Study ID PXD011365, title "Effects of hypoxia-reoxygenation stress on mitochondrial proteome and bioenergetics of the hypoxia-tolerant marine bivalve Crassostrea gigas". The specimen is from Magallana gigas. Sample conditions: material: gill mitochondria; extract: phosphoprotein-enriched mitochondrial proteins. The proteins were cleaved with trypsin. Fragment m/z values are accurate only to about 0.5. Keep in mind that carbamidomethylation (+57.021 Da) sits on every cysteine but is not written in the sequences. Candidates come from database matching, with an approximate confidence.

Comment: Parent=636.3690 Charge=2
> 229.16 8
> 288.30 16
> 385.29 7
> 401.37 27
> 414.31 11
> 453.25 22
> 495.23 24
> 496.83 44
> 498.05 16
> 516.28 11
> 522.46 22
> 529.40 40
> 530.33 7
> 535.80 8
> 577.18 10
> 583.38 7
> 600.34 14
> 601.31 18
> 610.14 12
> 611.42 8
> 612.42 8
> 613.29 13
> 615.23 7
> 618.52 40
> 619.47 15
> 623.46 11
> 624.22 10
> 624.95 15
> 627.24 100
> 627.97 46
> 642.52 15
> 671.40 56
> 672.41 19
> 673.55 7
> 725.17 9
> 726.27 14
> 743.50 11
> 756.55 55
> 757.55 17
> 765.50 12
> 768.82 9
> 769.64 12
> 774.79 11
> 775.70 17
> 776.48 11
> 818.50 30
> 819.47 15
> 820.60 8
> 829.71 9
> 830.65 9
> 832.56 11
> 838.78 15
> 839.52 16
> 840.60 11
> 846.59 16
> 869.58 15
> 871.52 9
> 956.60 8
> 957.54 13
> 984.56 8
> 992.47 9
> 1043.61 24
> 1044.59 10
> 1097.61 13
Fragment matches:
229.16,b_2+
288.30,y_2+
385.29,b_4-H2O+
401.37,y_3+
516.28,b_5+
522.46,y_9++
529.40,y_4+
530.33,y_4+ iso1
613.29,b_6-NH3+
627.24,parent-H2O++
642.52,y_5+
743.50,b_7+
756.55,y_6+
757.55,y_6+ iso1
869.58,y_7+
871.52,b_8+
984.56,b_9+
1043.61,y_9+
1044.59,y_9+ iso1
1097.61,b_10+
Sequence: IDSSLNLQIIR
Confidence: secure
Not ruled out: none
Molecular formula: C55H98N16O18
Calculated mass: 1270.7245 Da
Precursor error: -0.8 ppm
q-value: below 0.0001
Protein match: Small ribosomal subunit protein mS31 (A0A8W8JDX6)
Position in protein: 595-605
Residues the ladder does not order: I1-D2